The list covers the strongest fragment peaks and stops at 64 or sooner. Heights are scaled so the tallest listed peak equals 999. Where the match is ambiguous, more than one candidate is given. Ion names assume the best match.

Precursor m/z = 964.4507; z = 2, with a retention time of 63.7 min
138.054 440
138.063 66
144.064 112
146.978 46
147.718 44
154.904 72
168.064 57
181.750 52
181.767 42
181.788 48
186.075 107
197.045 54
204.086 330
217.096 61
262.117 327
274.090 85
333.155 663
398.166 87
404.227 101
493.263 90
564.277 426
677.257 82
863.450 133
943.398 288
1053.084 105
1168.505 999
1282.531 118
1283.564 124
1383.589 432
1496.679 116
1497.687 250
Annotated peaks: 493.263: y5, 943.398: y9, 1168.505: y11, 1282.531: y12, 1383.589: y13, 1496.679: y14, 262.117: b2, 333.155: b3, 398.166: int(PQGD)
Best candidate: FNAVLTNPQGDYDTSTGK
ID confidence: 90%
PTMs: none | Elemental formula: C83H126N22O31 | Cleavages seen: 8 of 17 | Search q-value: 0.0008 | Precursor neutral mass: 1926.887 Da | Order taken from the database: F1-N2, P8-Q9, G10-D13, T14-K18

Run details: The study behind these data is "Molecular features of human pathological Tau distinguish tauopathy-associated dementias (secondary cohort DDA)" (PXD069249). The biological material was derived from Homo sapiens. Sample conditions: material: brain tissue, Brodmann area 39; extract: sarkosyl-insoluble fraction; clinical group: progressive supranuclear palsy. Proteins were subjected to digestion with trypsin. Instrument: Q Exactive HF (fragmentation by HCD).